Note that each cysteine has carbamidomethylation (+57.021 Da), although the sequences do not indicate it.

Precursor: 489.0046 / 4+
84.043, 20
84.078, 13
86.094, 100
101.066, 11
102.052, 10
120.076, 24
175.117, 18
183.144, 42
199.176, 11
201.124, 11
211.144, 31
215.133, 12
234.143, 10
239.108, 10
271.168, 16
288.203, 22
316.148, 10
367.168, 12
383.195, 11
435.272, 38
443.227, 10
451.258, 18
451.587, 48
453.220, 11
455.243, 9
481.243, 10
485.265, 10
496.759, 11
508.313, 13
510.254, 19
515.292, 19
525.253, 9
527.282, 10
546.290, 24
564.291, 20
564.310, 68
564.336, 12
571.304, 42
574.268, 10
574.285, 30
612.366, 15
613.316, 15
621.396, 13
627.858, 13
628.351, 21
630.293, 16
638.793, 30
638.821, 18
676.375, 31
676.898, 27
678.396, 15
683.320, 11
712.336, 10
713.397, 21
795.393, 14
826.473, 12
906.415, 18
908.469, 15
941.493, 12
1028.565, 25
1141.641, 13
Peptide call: IDFQHAHGLQELEFIR - 99%
PTMs: none; Monoisotopic mass: 1951.9904 Da; Cleavages seen: 9 of 15; Protein: E3 SUMO-protein ligase ZNF451 (ZNF451, Q9Y4E5); Position in protein: 107-122; Taxon: Homo sapiens; Precursor neutral mass: 1951.989 Da; Order not shown by the fragments: I1-A6, H7-G8
Peak assignments: 84.043: immonium E-H2O, 86.094: immonium L/I, 175.117: y1, 201.124: a2, 288.203: y2, 383.195: b10(3+), 435.272: y3, 510.254: b9(2+), 515.292: y8-H2O(2+), 546.290: y4-H2O, 564.310: y4, 574.285: b10(2+), 630.293: b11-NH3(2+), 638.793: b11(2+), 712.336: b6, 906.415: b8

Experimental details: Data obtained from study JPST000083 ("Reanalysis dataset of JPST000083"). The biological source of the sample is Homo sapiens. Experimental condition: strain: 414C2 induced pluripotent stem cell line; material: cells. Proteins were cut into peptides with trypsin. Spectra were acquired on TripleTOF 5600.